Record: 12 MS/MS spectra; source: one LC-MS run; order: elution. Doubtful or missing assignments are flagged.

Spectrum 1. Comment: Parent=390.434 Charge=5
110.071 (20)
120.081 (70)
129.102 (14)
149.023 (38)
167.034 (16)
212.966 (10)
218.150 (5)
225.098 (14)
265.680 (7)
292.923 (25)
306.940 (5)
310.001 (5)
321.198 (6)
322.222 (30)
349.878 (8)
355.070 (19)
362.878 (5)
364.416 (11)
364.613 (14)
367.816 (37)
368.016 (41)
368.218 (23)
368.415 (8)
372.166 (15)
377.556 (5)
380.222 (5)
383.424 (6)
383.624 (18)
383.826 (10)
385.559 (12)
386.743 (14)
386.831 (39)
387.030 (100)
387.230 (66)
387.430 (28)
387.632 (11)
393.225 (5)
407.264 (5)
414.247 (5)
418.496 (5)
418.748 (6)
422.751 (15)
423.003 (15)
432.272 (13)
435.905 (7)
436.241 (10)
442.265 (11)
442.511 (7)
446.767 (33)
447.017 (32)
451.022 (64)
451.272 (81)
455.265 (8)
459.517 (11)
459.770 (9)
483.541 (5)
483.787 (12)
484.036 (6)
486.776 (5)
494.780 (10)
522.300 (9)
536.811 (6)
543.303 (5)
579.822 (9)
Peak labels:
| m/z | ion |
|---|---|
| 322.222 | y5²⁺ |
| 386.743 | y6²⁺ |
| 494.780 | y8²⁺ |
| 543.303 | y9²⁺ |
| 368.218 | b5²⁺ |
| 432.272 | b6²⁺ |
| 349.878 | b8³⁺ |
| 435.905 | b10³⁺ |
| 442.265 | y7-H2O²⁺ |
| 579.822 | b9-H2O²⁺ |
| 386.831 | precursor-H2O⁵⁺ |
| 387.030 | precursor-NH3⁵⁺ |
| 120.081 | immonium F |
| 387.230 | precursor-NH3⁵⁺ M+1 |
| 387.430 | precursor-NH3⁵⁺ M+2 |
| 387.632 | precursor-NH3⁵⁺ M+3 |
| 436.241 | b10³⁺ M+1 |
Likeliest peptide: FFRKRKPSEEARKRL
Confidence in the match: 0.85
Other candidates: nothing close

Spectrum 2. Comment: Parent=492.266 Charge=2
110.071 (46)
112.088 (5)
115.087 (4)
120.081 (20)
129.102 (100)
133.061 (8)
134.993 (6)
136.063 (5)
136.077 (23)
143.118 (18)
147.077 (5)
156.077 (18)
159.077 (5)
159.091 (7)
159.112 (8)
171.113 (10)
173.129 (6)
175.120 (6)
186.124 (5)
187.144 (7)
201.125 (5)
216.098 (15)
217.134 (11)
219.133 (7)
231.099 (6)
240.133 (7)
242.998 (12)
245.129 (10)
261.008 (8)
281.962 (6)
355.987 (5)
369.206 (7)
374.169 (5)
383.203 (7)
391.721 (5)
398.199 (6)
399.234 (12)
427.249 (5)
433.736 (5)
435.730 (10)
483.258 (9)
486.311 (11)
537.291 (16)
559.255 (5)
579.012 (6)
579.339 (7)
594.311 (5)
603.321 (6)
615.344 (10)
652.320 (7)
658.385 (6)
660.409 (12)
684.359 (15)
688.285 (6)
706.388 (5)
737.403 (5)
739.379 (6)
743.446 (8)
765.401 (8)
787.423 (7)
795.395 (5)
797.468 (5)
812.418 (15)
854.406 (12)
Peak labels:
| m/z | ion |
|---|---|
| 219.133 | y2 |
| 660.409 | y6 |
| 797.468 | y7 |
| 399.234 | y7²⁺ |
| 652.320 | b6 |
| 765.401 | b7 |
| 383.203 | b7²⁺ |
| 433.736 | b8²⁺ |
| 201.125 | y2-H2O |
| 159.077 | a2 |
| 737.403 | a7 |
| 483.258 | precursor-H2O²⁺ |
| 110.071 | immonium H |
| 112.088 | immonium R-NH3 |
Likeliest peptide: ADHARTITV
Confidence in the match: 0.80
Other candidates: nothing close

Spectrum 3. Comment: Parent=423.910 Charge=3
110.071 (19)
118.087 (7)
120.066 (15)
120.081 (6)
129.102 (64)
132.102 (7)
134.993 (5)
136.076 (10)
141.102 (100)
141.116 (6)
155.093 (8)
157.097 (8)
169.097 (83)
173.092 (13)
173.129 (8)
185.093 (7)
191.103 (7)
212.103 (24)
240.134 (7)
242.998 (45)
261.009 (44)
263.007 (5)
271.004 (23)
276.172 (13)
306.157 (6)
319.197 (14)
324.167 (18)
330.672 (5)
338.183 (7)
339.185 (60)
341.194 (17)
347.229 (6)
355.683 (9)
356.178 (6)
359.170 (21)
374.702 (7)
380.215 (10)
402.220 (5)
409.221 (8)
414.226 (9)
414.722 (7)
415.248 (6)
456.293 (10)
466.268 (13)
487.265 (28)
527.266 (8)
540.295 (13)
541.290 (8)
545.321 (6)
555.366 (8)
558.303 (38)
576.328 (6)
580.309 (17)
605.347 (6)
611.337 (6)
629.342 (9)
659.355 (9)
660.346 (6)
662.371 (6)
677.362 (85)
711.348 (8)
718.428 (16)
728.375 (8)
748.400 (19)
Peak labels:
| m/z | ion |
|---|---|
| 118.087 | y1 |
| 347.229 | y3 |
| 338.183 | b3 |
| 409.221 | b4 |
| 605.347 | b6-H2O |
| 173.129 | a2 |
| 110.071 | immonium H |
Likeliest peptide: TVHAITATQKTV
Confidence in the match: 0.75
Other candidates: nothing close
Likely also present: PAPNFKAT/2 at m/z 423.23, with y1 120.066, b2 169.097, y2 191.103, y3 319.197, y4 466.268, b5 527.266, y5 580.309, y6 677.362, y7 748.400

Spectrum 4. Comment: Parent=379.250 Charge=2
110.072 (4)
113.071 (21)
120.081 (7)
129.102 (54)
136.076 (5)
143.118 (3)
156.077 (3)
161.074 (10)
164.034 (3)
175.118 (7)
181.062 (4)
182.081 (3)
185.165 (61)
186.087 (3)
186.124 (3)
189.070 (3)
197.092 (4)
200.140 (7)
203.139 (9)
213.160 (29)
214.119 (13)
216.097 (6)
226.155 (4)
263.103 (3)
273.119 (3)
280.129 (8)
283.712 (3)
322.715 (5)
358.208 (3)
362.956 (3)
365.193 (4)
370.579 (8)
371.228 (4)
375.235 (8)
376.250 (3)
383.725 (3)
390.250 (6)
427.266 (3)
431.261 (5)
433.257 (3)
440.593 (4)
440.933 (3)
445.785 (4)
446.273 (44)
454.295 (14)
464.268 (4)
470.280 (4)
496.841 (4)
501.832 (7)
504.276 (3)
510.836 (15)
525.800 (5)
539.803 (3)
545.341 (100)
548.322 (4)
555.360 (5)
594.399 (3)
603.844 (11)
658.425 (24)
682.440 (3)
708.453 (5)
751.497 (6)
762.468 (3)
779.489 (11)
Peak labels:
| m/z | ion |
|---|---|
| 175.118 | y1 |
| 375.235 | y3 |
| 446.273 | y4 |
| 545.341 | y5 |
| 658.425 | y6 |
| 213.160 | b2 |
| 358.208 | y3-NH3 |
| 185.165 | a2 |
| 371.228 | int. VATV |
Likeliest peptide: VLVATVR
Confidence in the match: 0.90
Other candidates: nothing close

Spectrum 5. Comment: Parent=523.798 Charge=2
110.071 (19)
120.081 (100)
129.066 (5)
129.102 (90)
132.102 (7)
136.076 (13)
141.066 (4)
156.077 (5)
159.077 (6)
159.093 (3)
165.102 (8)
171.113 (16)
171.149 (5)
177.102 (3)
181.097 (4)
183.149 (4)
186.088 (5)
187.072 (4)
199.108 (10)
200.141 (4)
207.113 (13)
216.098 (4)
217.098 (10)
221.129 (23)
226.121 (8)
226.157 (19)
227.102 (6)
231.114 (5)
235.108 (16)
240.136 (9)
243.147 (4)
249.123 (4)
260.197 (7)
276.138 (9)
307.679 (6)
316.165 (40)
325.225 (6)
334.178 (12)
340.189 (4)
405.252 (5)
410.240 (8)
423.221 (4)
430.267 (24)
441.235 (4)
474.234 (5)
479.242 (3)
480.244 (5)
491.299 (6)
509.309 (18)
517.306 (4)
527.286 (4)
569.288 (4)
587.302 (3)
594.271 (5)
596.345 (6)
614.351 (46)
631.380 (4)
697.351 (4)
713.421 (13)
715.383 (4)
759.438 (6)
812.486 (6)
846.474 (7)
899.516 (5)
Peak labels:
| m/z | ion |
|---|---|
| 430.267 | y4 |
| 517.306 | y5 |
| 614.351 | y6 |
| 307.679 | y6²⁺ |
| 713.421 | y7 |
| 812.486 | y8 |
| 899.516 | y9 |
| 235.108 | b2 |
| 334.178 | b3 |
| 596.345 | y6-H2O |
| 217.098 | b2-H2O |
| 316.165 | b3-H2O |
| 207.113 | a2 |
| 226.157 | int. PK |
| 325.225 | int. PKV |
| 410.240 | int. PSPK |
| 509.309 | int. PSPKV |
| 120.081 | immonium F |
Likeliest peptide: FSVVPSPKVS
Confidence in the match: 0.98
Other candidates: nothing close
Likely also present: PTFQFFKKGQKVGEFSGANKEKL/5 at m/z 523.89, with y1 132.102, b2 199.108, y2 260.197, b4 474.234, y5 631.380, y7 759.438, y8 846.474

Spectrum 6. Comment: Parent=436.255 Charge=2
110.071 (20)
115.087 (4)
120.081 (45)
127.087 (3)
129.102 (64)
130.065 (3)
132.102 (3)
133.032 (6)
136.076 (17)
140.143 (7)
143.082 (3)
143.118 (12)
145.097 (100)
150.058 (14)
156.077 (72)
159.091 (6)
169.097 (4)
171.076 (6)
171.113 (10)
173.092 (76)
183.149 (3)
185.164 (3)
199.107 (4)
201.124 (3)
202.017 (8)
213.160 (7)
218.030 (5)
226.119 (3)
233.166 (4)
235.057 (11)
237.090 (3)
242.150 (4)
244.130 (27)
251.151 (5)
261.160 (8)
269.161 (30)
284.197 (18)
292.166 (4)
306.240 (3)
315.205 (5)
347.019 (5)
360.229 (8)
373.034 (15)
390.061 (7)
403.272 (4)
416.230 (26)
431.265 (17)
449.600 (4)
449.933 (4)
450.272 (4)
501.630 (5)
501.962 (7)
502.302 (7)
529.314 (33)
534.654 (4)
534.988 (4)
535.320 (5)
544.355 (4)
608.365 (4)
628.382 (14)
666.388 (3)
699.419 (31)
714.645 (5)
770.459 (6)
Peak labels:
| m/z | ion |
|---|---|
| 156.077 | y1 |
| 269.161 | y2 |
| 416.230 | y3 |
| 529.314 | y4 |
| 628.382 | y5 |
| 699.419 | y6 |
| 770.459 | y7 |
| 173.092 | b2 |
| 244.130 | b3 |
| 251.151 | y2-H2O |
| 226.119 | b3-H2O |
| 145.097 | a2 |
| 115.087 | int. AA-CO |
| 143.082 | int. AA |
| 143.118 | int. AV-CO |
| 171.113 | int. AV |
| 185.164 | int. VI-CO |
| 213.160 | int. VI |
| 233.166 | int. IF-CO |
| 242.150 | int. AAV |
| 261.160 | int. IF |
| 284.197 | int. AVI |
| 360.229 | int. VIF |
| 431.265 | int. AVIF |
| 110.071 | immonium H |
| 120.081 | immonium F |
Likeliest peptide: TAAVIFLH
Confidence in the match: 0.99
Other candidates: nothing close

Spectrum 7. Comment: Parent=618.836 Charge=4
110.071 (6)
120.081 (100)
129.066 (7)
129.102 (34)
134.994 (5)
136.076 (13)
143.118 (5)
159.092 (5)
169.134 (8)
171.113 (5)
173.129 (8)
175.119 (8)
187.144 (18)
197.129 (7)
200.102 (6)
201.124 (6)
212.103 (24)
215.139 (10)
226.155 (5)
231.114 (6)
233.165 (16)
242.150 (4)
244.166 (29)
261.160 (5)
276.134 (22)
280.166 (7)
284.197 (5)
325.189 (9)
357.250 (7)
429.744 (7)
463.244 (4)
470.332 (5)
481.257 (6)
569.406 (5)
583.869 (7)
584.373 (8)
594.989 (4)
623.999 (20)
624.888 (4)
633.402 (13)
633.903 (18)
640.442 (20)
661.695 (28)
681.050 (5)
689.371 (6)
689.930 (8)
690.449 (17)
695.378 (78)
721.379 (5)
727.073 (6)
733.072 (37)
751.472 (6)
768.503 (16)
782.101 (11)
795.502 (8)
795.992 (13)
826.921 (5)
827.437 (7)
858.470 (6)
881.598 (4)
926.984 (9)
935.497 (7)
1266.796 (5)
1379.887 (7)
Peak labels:
| m/z | ion |
|---|---|
| 175.119 | y1 |
| 429.744 | y7²⁺ |
| 721.379 | y11²⁺ |
| 481.257 | y11³⁺ |
| 594.989 | y14³⁺ |
| 935.497 | y15²⁺ |
| 623.999 | y15³⁺ |
| 661.695 | y16³⁺ |
| 695.378 | y17³⁺ |
| 733.072 | y18³⁺ |
| 782.101 | y19³⁺ |
| 129.066 | b2 |
| 276.134 | b3 |
| 826.921 | y13-NH3²⁺ |
| 926.984 | y15-NH3²⁺ |
| 173.129 | int. LS-CO |
| 187.144 | int. LT-CO |
| 197.129 | int. LT-H2O |
| 201.124 | int. LS |
| 215.139 | int. LT |
| 233.165 | int. FL-CO |
| 261.160 | int. FL |
| 120.081 | immonium F |
| 136.076 | immonium Y |
Likeliest peptide: GAFLTLSILDRYYTPTISRER
Confidence in the match: 0.90
Other candidates: nothing close
Likely also present: KLLGKVTIAQGGVLPNIQAVLLPK/4 at m/z 618.39, with y2 244.166, y3 357.250, y4 470.332, y5 569.406, y6 640.442, y7 768.503

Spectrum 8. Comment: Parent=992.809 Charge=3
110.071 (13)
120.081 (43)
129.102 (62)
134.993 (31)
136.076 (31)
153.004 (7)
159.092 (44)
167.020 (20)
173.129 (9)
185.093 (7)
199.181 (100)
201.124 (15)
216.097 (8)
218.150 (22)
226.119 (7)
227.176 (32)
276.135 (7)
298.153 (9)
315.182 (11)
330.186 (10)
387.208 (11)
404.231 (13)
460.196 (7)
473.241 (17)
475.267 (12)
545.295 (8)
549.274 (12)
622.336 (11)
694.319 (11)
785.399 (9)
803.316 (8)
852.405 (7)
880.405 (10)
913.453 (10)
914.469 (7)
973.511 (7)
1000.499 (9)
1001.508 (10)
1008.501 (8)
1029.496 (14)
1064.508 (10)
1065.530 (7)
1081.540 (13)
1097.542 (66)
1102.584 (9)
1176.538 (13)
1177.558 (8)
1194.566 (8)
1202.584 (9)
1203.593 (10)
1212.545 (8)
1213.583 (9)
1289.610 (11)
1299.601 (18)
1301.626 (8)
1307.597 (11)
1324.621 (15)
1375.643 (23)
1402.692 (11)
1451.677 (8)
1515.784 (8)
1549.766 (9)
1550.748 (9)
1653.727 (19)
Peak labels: no assignments
Likeliest peptide: not identified

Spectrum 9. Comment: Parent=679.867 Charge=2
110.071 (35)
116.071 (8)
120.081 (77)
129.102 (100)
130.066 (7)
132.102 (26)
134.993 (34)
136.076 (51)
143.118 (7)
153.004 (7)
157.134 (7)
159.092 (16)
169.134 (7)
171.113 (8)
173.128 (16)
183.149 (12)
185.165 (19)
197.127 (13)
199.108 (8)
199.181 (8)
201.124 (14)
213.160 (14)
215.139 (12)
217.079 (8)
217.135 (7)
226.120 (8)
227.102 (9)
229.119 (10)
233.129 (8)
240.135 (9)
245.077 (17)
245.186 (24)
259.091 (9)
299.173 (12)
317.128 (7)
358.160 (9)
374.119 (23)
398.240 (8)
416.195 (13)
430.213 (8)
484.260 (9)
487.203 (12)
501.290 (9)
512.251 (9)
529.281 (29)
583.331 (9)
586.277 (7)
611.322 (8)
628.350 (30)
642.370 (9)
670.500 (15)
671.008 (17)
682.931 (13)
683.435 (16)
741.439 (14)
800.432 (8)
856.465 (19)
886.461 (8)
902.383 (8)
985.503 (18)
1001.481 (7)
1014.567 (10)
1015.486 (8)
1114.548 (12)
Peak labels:
| m/z | ion |
|---|---|
| 132.102 | y1 |
| 245.186 | y2 |
| 213.160 | b2 |
| 398.240 | b4 |
| 529.281 | b5 |
| 628.350 | b6 |
| 741.439 | b7 |
| 856.465 | b8 |
| 985.503 | b9 |
| 1114.548 | b10 |
| 512.251 | b5-NH3 |
| 611.322 | b6-NH3 |
| 185.165 | a2 |
| 299.173 | int. LGQ |
| 317.128 | int. GQM |
| 358.160 | int. IDE |
| 374.119 | int. DEE |
| 416.195 | int. GQMV |
| 430.213 | int. LGQM |
| 487.203 | int. IDEE |
Likeliest peptide: VLGQMVIDEELL
Confidence in the match: 0.99
Other candidates: nothing close

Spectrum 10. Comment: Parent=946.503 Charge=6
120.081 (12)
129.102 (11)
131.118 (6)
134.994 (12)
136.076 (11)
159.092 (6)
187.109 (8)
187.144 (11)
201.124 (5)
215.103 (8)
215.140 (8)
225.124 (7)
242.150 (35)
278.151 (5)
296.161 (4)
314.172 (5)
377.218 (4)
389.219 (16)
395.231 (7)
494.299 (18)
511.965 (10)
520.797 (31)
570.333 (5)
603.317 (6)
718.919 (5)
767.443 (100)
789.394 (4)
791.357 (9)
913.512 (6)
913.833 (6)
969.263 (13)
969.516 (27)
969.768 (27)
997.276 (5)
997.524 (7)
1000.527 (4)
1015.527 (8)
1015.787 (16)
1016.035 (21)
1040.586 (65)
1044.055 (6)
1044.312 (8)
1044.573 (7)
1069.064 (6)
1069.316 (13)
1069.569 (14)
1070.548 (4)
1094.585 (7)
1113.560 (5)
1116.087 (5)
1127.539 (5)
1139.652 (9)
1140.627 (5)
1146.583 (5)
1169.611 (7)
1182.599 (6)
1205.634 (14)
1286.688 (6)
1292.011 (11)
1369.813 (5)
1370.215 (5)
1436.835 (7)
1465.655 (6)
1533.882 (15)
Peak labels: no assignments
Likeliest peptide: no reliable match

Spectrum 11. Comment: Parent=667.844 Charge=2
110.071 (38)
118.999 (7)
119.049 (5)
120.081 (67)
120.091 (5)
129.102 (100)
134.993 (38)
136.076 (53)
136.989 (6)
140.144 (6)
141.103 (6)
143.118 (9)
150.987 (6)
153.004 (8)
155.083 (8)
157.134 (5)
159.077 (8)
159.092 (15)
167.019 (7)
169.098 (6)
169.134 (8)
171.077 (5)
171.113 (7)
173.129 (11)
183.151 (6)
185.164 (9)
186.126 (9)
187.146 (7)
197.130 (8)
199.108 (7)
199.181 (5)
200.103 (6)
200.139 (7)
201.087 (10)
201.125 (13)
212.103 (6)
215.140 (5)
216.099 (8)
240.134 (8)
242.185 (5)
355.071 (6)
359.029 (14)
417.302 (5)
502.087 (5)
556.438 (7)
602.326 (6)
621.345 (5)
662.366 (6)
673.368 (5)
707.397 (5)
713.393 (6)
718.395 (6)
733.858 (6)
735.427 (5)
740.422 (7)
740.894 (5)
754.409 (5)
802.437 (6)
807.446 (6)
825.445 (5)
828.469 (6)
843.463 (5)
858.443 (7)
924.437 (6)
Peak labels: no assignments
Likeliest peptide: unidentified

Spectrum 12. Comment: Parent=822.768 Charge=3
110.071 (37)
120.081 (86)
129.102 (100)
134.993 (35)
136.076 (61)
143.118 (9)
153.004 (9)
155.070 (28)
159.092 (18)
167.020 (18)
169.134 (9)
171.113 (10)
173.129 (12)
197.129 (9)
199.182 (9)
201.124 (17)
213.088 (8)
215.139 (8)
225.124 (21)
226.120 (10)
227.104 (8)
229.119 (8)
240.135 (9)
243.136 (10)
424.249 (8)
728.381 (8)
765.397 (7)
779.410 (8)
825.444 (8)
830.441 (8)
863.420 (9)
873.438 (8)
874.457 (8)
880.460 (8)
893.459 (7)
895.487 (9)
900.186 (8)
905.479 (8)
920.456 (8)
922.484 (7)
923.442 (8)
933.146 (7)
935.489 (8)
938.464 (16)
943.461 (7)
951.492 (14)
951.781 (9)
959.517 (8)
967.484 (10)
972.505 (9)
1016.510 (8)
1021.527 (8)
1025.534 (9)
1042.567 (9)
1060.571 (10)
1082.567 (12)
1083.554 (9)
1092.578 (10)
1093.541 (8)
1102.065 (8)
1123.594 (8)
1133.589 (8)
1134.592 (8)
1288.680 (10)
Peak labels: no assignments
Likeliest peptide: no reliable match

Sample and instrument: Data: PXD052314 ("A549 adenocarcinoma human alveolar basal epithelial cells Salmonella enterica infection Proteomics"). The study covers Escherichia coli and Homo sapiens. The sample: strain: A549; material: cells. Undigested sample; no protease applied. Fragment spectra were generated by HCD and measured on Orbitrap Exploris 480.